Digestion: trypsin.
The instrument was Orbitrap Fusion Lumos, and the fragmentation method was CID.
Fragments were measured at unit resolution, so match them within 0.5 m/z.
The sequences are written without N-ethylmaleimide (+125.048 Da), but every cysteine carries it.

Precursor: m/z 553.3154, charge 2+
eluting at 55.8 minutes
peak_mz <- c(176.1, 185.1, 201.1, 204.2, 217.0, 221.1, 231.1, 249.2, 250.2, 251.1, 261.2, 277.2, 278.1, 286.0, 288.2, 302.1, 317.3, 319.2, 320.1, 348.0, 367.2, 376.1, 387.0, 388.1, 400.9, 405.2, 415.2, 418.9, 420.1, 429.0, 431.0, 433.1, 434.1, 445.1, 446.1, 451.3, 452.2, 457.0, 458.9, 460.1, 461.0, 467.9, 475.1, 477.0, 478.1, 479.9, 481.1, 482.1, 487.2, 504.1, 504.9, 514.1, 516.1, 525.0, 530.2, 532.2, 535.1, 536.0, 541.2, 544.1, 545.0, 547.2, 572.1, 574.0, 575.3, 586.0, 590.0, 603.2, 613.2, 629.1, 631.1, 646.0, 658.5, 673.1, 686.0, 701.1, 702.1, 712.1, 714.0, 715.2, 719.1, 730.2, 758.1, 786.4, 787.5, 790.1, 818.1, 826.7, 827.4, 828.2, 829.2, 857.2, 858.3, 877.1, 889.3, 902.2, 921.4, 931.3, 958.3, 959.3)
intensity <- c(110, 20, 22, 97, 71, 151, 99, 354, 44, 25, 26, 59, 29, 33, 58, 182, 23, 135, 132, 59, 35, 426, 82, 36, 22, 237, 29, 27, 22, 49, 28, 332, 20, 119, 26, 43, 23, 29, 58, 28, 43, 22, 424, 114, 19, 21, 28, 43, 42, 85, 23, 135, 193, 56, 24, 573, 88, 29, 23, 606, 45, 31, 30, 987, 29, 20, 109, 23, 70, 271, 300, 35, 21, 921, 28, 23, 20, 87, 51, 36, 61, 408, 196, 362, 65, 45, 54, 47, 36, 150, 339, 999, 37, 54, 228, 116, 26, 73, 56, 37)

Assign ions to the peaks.
y2 (204.2) | y3 (319.2) | y4 (376.1) | y5 (475.1) | y6 (574.0) | y7 (673.1) | y8 (786.4) | y9 (857.2) | b2 (249.2) | b4 (433.1) | b5 (532.2) | b6 (631.1) | b7 (730.2) | b9 (902.2) | b2-18 (231.1) | b3-18 (302.1) | b4-18 (415.2) | b5-18 (514.1) | b6-18 (613.2) | a2 (221.1) | a4 (405.2) | p-18^2+ (544.1) | b4 isotope (434.1) | y9 isotope (858.3)

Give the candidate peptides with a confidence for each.
FTALVVVGDGK - 99%

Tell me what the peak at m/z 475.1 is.
For m/z 475.1, the assignment is y5: the last 5 residues (VGDGK), charge 1+.

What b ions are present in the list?
b2, b4, b5, b6, b7 and b9.